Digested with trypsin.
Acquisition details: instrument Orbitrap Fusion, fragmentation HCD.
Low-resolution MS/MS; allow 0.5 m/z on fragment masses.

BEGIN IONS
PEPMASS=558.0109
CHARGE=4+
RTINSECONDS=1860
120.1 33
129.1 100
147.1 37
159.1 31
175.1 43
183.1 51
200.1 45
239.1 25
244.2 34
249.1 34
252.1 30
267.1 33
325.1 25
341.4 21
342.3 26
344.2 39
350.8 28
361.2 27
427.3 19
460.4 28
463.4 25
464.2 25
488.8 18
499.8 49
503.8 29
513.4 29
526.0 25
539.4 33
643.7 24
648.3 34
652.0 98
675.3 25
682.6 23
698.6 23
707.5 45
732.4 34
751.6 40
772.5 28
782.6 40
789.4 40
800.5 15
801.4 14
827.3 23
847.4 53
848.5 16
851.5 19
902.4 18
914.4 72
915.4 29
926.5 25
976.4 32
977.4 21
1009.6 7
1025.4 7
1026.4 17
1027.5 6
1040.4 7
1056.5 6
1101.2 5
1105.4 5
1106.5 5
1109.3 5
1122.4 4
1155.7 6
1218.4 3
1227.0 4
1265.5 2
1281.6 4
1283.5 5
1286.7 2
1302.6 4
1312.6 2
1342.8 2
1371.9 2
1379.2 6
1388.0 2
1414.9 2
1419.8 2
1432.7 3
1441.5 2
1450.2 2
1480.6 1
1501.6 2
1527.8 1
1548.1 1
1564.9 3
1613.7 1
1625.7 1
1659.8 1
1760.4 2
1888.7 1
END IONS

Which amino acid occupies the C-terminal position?
Arginine, written R.

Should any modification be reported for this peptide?
None.

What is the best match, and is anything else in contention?
FENHTVAQFDNHNSQVWR - 0.99

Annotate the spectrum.
y1 = 175.1, y2 = 361.2, y3 = 460.4, y5 = 675.3, y6 = 789.4, y7 = 926.5, y8 = 1040.4, y9 = 1155.7, y10 = 1302.6, y12 = 1501.6, y12²⁺ = 751.6, y14²⁺ = 851.5, y2-NH3 = 344.2, y6-NH3 = 772.5, b9-H2O = 1056.5, b11-NH3 = 1286.7, a2 = 249.1, y10²⁺ or y16³⁺ = 652.0, immonium F = 120.1, immonium W = 159.1

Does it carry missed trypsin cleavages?
Count: 0.

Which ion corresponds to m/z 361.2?
m/z 361.2 is due to y2, that is, the last 2 residues (WR), charge 1+.

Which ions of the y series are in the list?
y1, y2, y3, y5, y6, y7, y8, y9, y10, y12 and y14.

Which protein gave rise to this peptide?
Nucleoporin SEH1-B (seh1l-b, Q6GNF1), residues 266 to 283 (other genes whose proteins hold it: 2).